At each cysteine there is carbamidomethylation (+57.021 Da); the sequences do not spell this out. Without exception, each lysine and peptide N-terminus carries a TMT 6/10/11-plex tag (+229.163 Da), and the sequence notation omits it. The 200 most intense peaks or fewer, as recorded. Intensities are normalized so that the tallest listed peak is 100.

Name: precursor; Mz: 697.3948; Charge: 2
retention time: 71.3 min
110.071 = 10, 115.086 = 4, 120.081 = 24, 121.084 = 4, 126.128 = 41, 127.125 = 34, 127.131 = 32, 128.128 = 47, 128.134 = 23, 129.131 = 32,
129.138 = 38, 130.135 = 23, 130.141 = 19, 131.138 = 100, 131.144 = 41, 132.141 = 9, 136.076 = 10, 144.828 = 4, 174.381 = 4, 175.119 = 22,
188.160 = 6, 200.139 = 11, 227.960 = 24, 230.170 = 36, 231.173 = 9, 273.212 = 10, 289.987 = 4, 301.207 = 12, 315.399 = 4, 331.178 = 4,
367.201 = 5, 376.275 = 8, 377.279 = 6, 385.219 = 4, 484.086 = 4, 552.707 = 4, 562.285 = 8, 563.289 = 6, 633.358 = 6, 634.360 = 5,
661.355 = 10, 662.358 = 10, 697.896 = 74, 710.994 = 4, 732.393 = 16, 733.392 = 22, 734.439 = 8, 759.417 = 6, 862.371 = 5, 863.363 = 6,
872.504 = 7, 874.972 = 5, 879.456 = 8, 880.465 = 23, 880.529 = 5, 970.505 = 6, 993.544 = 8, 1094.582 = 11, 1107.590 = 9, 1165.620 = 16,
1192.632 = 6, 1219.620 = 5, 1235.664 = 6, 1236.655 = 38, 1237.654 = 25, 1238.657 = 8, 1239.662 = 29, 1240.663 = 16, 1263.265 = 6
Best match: ATCVAFLNIR (99%)
Monoisotopic mass: 1392.7750 Da
Precursor mass error: +0.0 ppm
Share of listed intensity explained: 56%
Bonds covered: 6 of 9
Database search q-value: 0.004
Observed mass: 1392.775 Da
Order not shown by the fragments: T2-C3, L7-I9
Labelled peaks:
* 175.119 = y1
* 301.207 = b1
* 562.285 = b3
* 661.355 = b4
* 732.393 = b5
* 879.456 = b6
* 385.219 = y3-NH3
* 273.212 = a1
* 633.358 = a4
* 120.081 = Imm-F
* 230.170 = whole tag
* 126.128 = reporter ion
* 127.125 = reporter ion
* 127.131 = reporter ion
* 128.128 = reporter ion
* 128.134 = reporter ion
* 129.131 = reporter ion
* 129.138 = reporter ion
* 130.135 = reporter ion
* 130.141 = reporter ion
* 131.138 = reporter ion
* 131.144 = reporter ion
* 121.084 = Imm-F iso1
* 132.141 = reporter ion iso1
* 231.173 = whole tag iso1
* 634.360 = a4 iso1

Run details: This sample is of Drosophila melanogaster origin. Sample details: material: embryos; time: 18-24 h after egg laying; extract: anti-HA immunoprecipitation; mixed conditions: BRWD3-HA IP and Oregon-R control IP, 3 replicates each. Digestion was done with trypsin. Fragmentation: HCD; instrument: Orbitrap Fusion.